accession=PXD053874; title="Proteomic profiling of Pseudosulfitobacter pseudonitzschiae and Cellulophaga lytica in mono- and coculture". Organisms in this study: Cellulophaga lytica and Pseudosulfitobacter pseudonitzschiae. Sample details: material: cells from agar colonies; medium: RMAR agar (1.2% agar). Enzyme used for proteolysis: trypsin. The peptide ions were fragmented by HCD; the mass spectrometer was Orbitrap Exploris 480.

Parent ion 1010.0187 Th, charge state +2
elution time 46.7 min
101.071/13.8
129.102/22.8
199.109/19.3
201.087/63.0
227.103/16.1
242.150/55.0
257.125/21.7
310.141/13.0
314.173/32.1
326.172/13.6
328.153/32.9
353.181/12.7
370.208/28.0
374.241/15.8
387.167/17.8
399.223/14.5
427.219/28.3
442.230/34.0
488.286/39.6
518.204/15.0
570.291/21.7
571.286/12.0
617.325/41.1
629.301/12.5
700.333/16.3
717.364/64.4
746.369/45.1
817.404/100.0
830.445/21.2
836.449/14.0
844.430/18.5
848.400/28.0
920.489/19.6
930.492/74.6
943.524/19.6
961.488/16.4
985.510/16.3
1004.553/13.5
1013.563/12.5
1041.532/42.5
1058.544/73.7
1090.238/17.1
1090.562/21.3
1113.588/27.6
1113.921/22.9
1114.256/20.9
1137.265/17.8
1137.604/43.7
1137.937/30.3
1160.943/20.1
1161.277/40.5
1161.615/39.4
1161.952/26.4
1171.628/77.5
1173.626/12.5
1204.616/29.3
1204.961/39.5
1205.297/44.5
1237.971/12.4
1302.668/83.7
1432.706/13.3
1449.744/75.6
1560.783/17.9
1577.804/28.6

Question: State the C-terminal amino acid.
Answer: K (lysine).

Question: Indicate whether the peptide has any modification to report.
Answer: No.

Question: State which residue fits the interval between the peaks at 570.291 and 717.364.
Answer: The observed gap, 147.073, agrees with the residue mass of phenylalanine (F), 147.068.

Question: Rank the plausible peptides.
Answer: AELQQFMLQIAEENNLK
Match confidence: high

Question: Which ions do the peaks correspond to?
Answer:
y7 817.404
y11 1302.668
y10 1171.628
y12 1449.744
y8 930.492
y9 1058.544
b6 717.364
b2 201.087
internal LQ 242.150
y6 746.369
y9-NH3 1041.532
y5 617.325
y4 488.286
b4 442.230
b3 314.173
y13 1577.804
internal LQQ 370.208
b7 848.400
y1-H2O 129.102
internal QQ 257.125
b5 570.291
y14-H2O++ 844.430
y13-NH3 1560.783
b8 961.488
b6-NH3 700.333
y3 374.241
imm. Q 101.071
y12-NH3 1432.706

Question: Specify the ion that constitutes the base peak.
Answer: m/z 817.404 is labelled y7, which refers to the last 7 residues (AEENNLK), charge 1+.

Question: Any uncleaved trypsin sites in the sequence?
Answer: Zero missed sites.

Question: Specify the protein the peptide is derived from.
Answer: Peptidase M14 carboxypeptidase A (Celly_0132, F0RG07, Cellulophaga lytica), residues 564 to 580.

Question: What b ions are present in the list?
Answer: b2, b3, b4, b5, b6, b7 and b8.